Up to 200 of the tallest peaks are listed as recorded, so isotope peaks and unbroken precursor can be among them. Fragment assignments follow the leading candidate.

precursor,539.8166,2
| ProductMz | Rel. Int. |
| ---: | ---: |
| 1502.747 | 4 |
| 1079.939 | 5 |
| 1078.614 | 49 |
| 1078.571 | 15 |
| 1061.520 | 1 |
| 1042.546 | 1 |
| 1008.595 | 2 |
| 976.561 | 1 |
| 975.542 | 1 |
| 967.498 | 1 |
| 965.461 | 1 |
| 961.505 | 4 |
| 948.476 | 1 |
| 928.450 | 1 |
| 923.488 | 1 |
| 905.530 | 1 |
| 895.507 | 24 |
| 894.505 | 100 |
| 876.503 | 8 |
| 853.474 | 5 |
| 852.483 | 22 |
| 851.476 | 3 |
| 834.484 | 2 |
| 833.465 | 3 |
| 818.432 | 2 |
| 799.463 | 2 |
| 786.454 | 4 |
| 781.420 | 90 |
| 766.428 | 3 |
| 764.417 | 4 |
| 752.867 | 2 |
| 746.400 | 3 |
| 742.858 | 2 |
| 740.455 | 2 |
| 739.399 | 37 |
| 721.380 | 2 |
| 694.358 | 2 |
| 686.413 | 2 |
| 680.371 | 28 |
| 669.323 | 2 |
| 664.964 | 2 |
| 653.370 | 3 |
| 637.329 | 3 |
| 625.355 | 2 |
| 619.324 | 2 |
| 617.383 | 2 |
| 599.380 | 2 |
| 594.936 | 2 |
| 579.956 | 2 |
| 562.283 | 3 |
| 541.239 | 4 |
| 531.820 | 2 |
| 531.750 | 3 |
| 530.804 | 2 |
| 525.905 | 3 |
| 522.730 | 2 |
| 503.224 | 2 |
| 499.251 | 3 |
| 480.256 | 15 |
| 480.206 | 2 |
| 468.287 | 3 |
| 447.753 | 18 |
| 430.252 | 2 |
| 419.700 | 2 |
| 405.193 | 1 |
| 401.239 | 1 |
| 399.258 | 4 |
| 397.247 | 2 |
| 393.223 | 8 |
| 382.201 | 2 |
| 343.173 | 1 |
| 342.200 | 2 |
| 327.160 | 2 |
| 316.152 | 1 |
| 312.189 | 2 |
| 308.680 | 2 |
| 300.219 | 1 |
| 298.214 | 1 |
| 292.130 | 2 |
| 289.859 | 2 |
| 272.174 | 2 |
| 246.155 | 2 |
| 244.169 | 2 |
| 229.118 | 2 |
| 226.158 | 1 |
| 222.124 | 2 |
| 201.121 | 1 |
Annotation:
m/z 246.155: y2 +AR
m/z 393.223: y3 +F
m/z 480.256: y4 +S
m/z 680.371: y5 +K[+72.0211]
m/z 781.420: y6 +T
m/z 894.505: y7 +I
m/z 447.753: y7(2+)
m/z 298.214: b3 +AII
m/z 399.258: b4 +T
m/z 599.380: b5 +K[+72.0211]
m/z 686.413: b6 +S
m/z 833.465: b7 +F
m/z 382.201: y6-18(2+)
m/z 876.503: y7-18
m/z 530.804: prec-18(2+)
m/z 895.507: y7 iso1
Leading candidate: AIITK[+72.0211]SFAR
P(correct): 0.90
Alternative assignments: n/a
Formula: C49H83N13O14
Bond coverage: 6 of 8
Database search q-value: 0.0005
Organism: Mus musculus
Order not shown by the fragments: A1-I2, A8-R9

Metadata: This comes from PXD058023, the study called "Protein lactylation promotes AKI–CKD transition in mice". The biological material was derived from Mus musculus. Experimental condition: material: kidney. Proteolysis was carried out with trypsin. The mass spectrometer used for acquisition was timsTOF Pro. Note that fragments of known charge are reported as if singly charged.